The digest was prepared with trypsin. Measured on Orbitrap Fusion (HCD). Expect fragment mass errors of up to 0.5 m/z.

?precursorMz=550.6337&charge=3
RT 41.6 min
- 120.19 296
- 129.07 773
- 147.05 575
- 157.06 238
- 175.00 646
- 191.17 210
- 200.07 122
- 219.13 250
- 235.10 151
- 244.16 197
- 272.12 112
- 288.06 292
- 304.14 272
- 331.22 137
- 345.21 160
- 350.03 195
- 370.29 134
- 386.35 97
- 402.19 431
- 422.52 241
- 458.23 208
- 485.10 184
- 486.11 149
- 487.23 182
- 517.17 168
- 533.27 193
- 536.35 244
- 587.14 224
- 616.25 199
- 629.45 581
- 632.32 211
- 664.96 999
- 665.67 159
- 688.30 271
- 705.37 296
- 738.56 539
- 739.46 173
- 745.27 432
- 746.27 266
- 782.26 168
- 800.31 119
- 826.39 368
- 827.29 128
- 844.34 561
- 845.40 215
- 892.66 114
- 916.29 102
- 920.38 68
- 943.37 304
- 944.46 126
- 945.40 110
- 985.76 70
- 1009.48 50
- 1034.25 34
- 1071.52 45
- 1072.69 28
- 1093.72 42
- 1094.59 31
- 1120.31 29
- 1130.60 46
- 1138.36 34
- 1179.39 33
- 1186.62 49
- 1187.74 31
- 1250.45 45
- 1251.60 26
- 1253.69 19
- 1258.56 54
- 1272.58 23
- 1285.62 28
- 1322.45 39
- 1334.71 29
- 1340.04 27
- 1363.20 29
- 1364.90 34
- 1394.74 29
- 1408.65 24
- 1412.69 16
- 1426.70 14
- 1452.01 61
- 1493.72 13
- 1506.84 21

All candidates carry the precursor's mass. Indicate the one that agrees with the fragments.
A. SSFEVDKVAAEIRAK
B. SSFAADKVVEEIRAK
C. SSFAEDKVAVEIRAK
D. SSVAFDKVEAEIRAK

Answer: B, SSFAADKVVEEIRAK. b and y ions matched: 11 for A, 17 for B, 10 for C and 10 for D.

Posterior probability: 99%
Peak identities: immonium F 120.19 | y(1)-18 129.07 | y(1) 147.05 | b(2)-18 157.06 | b(2) 175.00 | y(2)-18 200.07 | y(4)^2 244.16 | b(3)-18 304.14 | b(7)-18^2 345.21 | y(7)^2 422.52 | y(4) 487.23 | y(9)^2 536.35 | y(5) 616.25 | y(11)^2 629.45 | y(12)^2 664.96 | y(13)^2 738.56 | y(6) 745.27 | y(6) M+1 746.27 | y(14)^2 782.26 | y(7) 844.34 | y(7) M+1 845.40 | y(8) 943.37 | y(8) M+1 944.46 | b(10) 1034.25 | y(9) 1071.52 | y(9) M+1 1072.69 | y(10) 1186.62 | y(10) M+1 1187.74 | b(12)-18 1258.56